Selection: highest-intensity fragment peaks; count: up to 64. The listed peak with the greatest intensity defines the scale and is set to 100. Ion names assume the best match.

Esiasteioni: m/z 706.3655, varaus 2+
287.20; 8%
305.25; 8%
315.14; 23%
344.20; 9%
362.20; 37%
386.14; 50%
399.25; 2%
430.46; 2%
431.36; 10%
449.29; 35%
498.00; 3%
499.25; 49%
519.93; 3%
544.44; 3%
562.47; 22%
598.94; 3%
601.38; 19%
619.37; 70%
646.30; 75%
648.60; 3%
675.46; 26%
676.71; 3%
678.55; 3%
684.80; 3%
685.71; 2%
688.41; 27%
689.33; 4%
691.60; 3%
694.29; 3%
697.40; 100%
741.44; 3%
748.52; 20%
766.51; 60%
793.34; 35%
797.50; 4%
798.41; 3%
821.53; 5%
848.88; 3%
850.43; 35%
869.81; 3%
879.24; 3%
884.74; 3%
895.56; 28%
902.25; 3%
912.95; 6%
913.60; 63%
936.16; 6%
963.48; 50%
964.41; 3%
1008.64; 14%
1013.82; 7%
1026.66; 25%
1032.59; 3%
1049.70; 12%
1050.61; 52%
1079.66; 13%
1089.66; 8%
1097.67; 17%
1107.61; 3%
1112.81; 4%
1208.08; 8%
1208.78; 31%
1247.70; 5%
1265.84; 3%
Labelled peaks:
305.25: y3 +TGK
362.20: y4 +G
449.29: y5 +S
562.47: y6 +L
619.37: y7 +G
766.51: y8 +F
913.60: y9 +F
1026.66: y10 +L
1097.67: y11 +A
598.94: y12²⁺ +V
315.14: b3 +(carb)-GDV
386.14: b4 +A
499.25: b5 +L
646.30: b6 +F
793.34: b7 +F
850.43: b8 +G
963.48: b9 +L
1050.61: b10 +S
1107.61: b11 +G
344.20: y4-H2O
601.38: y7-H2O
748.52: y8-H2O
895.56: y9-H2O
1008.64: y10-H2O
1079.66: y11-H2O
1032.59: b10-H2O
1089.66: b11-H2O
1247.70: b13-H2O
697.40: p-H2O²⁺
964.41: b9 isotope
Ranking:
- (carb)-GDVALFFGLSGTGK, highly likely
PTMs: carbamylation on the N-terminus
Calculated mass: 1410.7143 Da
Mass error: +1.5 ppm
Explained intensity: 81%
From protein: Phosphoenolpyruvate carboxykinase (ATP) (pckA, P54418)
Residues: 226-239
Taxon: Bacillus subtilis
Neutral mass: 1410.716 Da
Order taken from the database: G1-D2, T12-K14

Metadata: organism=Bacillus subtilis subsp. subtilis str. 168. Sample conditions: strain: 168 trp+; material: cells; extract: Lys-C digest; method: LTQ Orbitrap Elite, CID. The fragments were produced by CID. MS2 resolution: low (0.5 m/z tolerance).